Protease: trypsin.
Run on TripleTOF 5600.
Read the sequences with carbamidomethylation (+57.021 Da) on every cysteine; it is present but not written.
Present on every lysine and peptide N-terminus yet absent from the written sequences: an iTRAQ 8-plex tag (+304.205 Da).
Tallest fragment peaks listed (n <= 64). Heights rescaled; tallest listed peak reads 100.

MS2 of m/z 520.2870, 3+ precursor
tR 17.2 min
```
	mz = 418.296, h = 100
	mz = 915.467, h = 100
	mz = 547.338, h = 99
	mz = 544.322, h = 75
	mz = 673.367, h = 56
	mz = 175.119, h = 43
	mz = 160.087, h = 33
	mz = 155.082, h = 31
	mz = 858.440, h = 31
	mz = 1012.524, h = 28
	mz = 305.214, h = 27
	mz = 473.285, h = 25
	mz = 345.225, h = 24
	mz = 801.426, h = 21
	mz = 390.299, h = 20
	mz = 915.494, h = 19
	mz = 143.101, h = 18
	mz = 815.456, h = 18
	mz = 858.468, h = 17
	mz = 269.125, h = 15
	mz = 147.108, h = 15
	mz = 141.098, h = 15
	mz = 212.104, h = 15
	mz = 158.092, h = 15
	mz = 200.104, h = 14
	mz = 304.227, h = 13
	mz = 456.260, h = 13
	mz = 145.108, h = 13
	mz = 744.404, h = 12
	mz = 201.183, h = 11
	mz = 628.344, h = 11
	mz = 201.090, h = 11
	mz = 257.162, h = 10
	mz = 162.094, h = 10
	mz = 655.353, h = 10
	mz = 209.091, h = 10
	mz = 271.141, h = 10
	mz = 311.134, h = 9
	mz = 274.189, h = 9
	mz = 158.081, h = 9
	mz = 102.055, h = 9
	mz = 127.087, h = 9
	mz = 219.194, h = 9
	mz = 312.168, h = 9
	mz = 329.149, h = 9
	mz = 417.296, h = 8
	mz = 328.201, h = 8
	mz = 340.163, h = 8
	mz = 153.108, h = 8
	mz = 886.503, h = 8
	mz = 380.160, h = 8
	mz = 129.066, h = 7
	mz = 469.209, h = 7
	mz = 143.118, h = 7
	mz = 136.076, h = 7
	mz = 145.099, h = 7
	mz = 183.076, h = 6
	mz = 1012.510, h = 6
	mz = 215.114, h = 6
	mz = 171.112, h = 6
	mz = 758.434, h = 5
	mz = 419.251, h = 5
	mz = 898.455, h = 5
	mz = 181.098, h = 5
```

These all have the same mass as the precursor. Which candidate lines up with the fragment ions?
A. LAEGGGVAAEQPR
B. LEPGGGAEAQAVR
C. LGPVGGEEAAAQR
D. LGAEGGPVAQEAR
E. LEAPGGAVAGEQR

Result: B, LEPGGGAEAQAVR.

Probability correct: 0.99
Peak identities:
* 102.06 = imm. E
* 127.09 = int. PG-CO
* 129.07 = int. GA
* 143.12 = int. AV-CO
* 155.08 = int. PG
* 158.09 = y1-NH3
* 171.11 = int. AV
* 175.12 = y1
* 183.08 = int. AE-H2O
* 200.10 = int. AQ
* 201.09 = int. AE
* 212.10 = int. PGG
* 257.16 = y2-NH3
* 269.13 = int. PGGG
* 271.14 = int. AQA
* 274.19 = y2
* 305.21 = whole tag
* 311.13 = int. EAQ-H2O
* 328.20 = y3-NH3
* 329.15 = int. EAQ
* 340.16 = int. PGGGA
* 345.23 = y3
* 390.30 = a1
* 418.30 = b1
* 456.26 = y4-NH3
* 469.21 = int. PGGGAE
* 473.29 = y4
* 544.32 = y5
* 547.34 = b2
* 655.35 = y6-H2O
* 673.37 = y6
* 744.40 = y7
* 758.43 = b5
* 801.43 = y8
* 815.46 = b6
* 858.44 = y9
* 886.50 = b7
* 898.46 = y10-NH3
* 915.47 = y10
* 1012.52 = y11